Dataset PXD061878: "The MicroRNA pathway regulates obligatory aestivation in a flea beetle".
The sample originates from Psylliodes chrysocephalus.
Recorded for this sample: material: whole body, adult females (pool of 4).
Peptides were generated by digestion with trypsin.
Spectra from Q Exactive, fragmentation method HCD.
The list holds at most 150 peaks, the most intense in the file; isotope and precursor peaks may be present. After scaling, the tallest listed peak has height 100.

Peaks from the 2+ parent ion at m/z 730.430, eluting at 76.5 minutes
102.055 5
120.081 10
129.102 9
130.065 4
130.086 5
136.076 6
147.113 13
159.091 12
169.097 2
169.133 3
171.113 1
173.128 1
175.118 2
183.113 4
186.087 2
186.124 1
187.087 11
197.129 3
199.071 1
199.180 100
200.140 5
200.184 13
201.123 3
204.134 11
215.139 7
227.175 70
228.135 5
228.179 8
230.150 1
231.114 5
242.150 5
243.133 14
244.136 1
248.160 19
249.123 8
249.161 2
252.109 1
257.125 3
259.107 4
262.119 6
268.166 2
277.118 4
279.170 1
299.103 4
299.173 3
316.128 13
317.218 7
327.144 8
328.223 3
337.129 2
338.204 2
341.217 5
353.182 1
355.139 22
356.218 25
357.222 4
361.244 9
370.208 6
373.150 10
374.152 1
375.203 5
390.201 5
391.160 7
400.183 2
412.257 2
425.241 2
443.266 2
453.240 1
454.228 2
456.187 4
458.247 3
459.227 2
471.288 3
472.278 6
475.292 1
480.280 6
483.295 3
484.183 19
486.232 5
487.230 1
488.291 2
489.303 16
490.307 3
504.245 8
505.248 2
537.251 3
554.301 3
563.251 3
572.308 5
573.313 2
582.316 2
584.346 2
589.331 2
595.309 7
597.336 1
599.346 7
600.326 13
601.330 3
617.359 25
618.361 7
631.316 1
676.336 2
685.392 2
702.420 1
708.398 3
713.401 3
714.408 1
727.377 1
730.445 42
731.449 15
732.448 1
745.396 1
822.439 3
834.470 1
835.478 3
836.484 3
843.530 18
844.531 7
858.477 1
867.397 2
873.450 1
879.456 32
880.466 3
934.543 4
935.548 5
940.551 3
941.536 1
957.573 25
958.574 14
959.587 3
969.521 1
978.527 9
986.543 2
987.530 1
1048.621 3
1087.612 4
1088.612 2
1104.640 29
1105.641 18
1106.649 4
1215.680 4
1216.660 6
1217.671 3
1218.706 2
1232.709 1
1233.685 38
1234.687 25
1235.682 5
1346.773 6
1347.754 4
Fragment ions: 147.11 is y1 +K, 248.16 is y2 +T, 361.24 is y3 +L, 489.30 is y4 +Q, 617.36 is y5 +Q, 843.53 is y7 +LL, 957.57 is y8 +N, 1104.64 is y9 +F, 1233.69 is y10 +E, 1346.77 is y11 +L, 227.18 is b2 +IL, 356.22 is b3 +E, 129.10 is y1-H2O, 130.09 is y1-NH3, 230.15 is y2-H2O, 471.29 is y4-H2O, 472.28 is y4-NH3, 599.35 is y5-H2O, 940.55 is y8-NH3, 1087.61 is y9-NH3, 1215.68 is y10-H2O, 1216.66 is y10-NH3, 338.20 is b3-H2O, 199.18 is a2, 328.22 is a3, 197.13 is int LT-H2O, 200.14 is int NL-CO, 215.14 is int LT, 228.14 is int NL, 242.15 is int LQ, 243.13 is int LE, 249.12 is int EF-CO, 257.13 is int QQ, 259.11 is int EF-H2O, 262.12 is int FN, 277.12 is int EF, 341.22 is int NLL, 370.21 is int LQQ, 373.15 is int EFN-H2O, 375.20 is int FNL, 390.20 is int LEF, 391.16 is int EFN, 483.30 is int LLQQ, 504.25 is int LEFN, 102.06 is imm(E), 120.08 is imm(F), 200.18 is a2 M+1, 228.18 is b2 M+1, 244.14 is int LE M+1, 249.16 is y2 M+1, 357.22 is b3 M+1, 374.15 is int EFN-H2O M+1, 490.31 is y4 M+1, 505.25 is int LEFN M+1, 618.36 is y5 M+1, 844.53 is y7 M+1, 958.57 is y8 M+1, 1088.61 is y9-NH3 M+1, 1105.64 is y9 M+1, 1106.65 is y9 M+2, 1217.67 is y10-NH3 M+1, 1234.69 is y10 M+1, 1235.68 is y10 M+2
Sequence: ILEFNLLQQLTK (very strong)
Elemental formula: C68H114N16O19; Share of listed intensity explained: 64%; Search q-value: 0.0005; Source protein: Probable Ufm1-specific protease 2 (PSYICH_LOCUS10975, A0A9P0D6F1); Residues: 204-215; Observed mass: 1458.845 Da